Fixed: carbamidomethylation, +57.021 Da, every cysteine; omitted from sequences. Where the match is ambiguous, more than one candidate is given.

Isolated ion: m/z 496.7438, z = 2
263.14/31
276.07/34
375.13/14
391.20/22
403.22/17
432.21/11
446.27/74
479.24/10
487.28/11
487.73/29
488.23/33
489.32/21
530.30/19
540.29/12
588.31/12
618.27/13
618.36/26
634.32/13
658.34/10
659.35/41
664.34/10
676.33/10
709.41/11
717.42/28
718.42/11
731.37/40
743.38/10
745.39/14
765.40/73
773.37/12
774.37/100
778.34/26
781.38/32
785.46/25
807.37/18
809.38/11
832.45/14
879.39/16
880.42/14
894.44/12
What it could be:
1. AFDEQNIR (confidence 0.90)
Mods: none; Chemical formula: C42H65N13O15; Precursor mass error: +0.7 ppm; Matched intensity: 24%; Cleavages seen: 3 of 7; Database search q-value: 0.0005; Precursor neutral mass: 991.473 Da
Peaks accounted for:
487.73: parent-H2O²⁺
488.23: parent-NH3²⁺
530.30: y4
659.35: y5
774.37: y6

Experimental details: Species sampled: Myxococcus xanthus. The study asks how the diguanylate cyclase DmxA is recruited to the cell division site in Myxococcus xanthus and how its cytokinesis-timed c-di-GMP burst yields phenotypically similar daughter cells. Proximity labelling with miniTurbo-tagged baits (DmxA, FtsK) versus an sfGFP-miniTurbo control was used in cephalexin-treated cells to find divisome partners. Enzyme used for proteolysis: trypsin. The fragmentation method was HCD, and the measurements were made on Orbitrap Exploris 480.